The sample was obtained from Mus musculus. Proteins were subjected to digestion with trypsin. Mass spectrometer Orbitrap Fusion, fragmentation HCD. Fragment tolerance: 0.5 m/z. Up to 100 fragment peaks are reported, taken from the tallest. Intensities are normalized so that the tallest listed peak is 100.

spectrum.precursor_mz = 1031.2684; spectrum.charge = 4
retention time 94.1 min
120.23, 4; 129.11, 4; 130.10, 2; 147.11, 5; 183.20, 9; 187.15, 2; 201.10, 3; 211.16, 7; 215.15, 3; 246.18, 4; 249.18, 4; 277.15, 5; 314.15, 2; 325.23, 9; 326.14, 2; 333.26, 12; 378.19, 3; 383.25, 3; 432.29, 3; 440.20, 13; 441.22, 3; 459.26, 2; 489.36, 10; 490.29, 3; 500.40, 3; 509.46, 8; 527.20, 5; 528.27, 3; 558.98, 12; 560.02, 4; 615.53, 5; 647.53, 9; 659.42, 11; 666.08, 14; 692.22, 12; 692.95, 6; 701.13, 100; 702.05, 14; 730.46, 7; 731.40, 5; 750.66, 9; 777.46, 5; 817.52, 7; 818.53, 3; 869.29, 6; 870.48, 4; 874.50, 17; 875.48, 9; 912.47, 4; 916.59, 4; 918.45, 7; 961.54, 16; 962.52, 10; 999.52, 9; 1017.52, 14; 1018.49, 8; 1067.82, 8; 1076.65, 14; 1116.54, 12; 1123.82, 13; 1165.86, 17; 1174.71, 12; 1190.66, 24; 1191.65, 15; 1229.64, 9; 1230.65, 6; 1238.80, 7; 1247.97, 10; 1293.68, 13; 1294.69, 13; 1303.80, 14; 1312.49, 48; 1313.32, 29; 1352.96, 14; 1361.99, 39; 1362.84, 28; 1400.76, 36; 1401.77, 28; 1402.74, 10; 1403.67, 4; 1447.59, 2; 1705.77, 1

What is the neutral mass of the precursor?
Neutral mass = 4 × (m/z − 1.00728) = 4121.044 Da.

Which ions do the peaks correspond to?
701.13 y15^2+, 1312.49 b23^2+, 1361.99 b24^2+, 1400.76 y15, 1401.77 y15 iso1, 1190.66 y13, 874.50 y10, 961.54 y11, 1191.65 y13 iso1, 1303.80 y14, 1017.52 b9, 666.08 b12^2+, 1352.96 b24-H2O^2+, 1076.65 y12, 1123.82 b20^2+, 1116.54 b10, 333.26 y3, 558.98 b10^2+, 659.42 y7, 489.36 y5, 1247.97 b22^2+, 962.52 y11 iso1, 875.48 y10 iso1, 750.66 y16^2+, 999.52 b9-H2O, 1229.64 b11, 1018.49 b9 iso1, 509.46 b9^2+, 817.52 y9, 730.46 y8, 1238.80 b22-H2O^2+, 918.45 b8, 1230.65 b11 iso1, 615.53 b11^2+, 147.11 y1, 246.18 y2, 120.23 Imm-F, 129.11 y1-H2O, 818.53 y9 iso1, 432.29 y4, 490.29 y5 iso1

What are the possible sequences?
ETKAEDEDVVLTPDGTREFLTFEVPLNDSGSAGLGVSVK
Estimated confidence: almost certain

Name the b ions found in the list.
b8, b9, b10, b11, b12, b20, b22, b23 and b24.

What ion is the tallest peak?
The annotation at m/z 701.13 is y15^2+, which stands for the last 15 residues (PLNDSGSAGLGVSVK), charge 2+.

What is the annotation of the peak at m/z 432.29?
Identity of m/z 432.29: y4 - the last 4 residues (VSVK), charge 1+.

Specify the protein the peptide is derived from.
Partitioning defective 3 homolog (Pard3, Q99NH2), residues 568 to 606.